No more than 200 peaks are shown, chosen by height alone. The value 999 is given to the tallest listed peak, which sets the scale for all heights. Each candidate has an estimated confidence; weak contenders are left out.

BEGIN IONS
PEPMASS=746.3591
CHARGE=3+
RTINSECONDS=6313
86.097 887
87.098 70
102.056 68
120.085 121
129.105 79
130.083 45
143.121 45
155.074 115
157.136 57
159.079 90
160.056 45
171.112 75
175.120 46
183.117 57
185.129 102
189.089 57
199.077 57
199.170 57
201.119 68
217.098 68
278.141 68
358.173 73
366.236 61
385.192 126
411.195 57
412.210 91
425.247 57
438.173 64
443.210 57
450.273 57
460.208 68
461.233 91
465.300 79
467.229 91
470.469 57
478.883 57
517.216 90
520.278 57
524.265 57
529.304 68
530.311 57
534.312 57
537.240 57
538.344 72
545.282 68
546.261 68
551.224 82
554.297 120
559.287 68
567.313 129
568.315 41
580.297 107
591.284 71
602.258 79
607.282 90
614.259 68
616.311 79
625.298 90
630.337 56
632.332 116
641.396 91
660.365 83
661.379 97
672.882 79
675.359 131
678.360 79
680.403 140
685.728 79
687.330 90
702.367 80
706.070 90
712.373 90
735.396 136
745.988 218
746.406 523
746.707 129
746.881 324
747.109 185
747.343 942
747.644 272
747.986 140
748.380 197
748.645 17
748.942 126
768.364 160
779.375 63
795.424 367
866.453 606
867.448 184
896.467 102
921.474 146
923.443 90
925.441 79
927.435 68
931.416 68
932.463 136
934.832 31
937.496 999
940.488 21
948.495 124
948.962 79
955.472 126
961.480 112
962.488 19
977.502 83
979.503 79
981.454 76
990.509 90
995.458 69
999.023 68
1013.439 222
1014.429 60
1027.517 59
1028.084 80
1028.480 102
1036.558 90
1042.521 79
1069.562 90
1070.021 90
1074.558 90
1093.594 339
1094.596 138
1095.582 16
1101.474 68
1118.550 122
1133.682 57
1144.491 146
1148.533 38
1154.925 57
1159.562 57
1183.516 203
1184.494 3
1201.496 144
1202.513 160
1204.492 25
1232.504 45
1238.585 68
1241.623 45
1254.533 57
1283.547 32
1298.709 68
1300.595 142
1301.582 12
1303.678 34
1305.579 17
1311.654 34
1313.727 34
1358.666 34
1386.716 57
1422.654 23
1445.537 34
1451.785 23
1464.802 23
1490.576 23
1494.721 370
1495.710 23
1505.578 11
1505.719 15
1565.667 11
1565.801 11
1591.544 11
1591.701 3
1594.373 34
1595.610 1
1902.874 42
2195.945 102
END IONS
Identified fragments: y5 567.313, y6 680.403, y7 795.424, y8 866.453, y9 937.496, y10 1036.558, y11 1093.594, b2 159.079, b6 625.298, b9 1013.439, b10 1144.491, b11 1201.496, b12 1300.595, b6-18 607.282, b11-17 1184.494, b12-17 1283.547, TFFA internal 467.229, imm L/I 86.097, imm E 102.056, y5 isotope 568.315, y11 isotope 1094.596
Candidate: TGTFFAMEQMGVAADLTTFAK
Conf.: firm
Elemental formula: C100H153N23O31S2
Theoretical neutral mass: 2236.0544 Da
Explained intensity: 28%
Cleavages seen: 10 of 20
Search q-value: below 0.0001
Precursor neutral mass: 2236.055 Da
Order taken from the database: T1-G2, T3-A6, M7-Q9, T17-K21

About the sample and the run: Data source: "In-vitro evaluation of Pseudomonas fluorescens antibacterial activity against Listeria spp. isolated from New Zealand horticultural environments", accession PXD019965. Sample origin: Pseudomonas fluorescens. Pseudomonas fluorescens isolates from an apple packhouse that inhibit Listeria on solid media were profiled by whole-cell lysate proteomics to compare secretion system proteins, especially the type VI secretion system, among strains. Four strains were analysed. The sample: material: cells; medium: BHI broth; time: 24 h growth; extract: whole-cell lysate, tryptic digest. Digestion protease: trypsin. Spectrometer: TripleTOF 6600.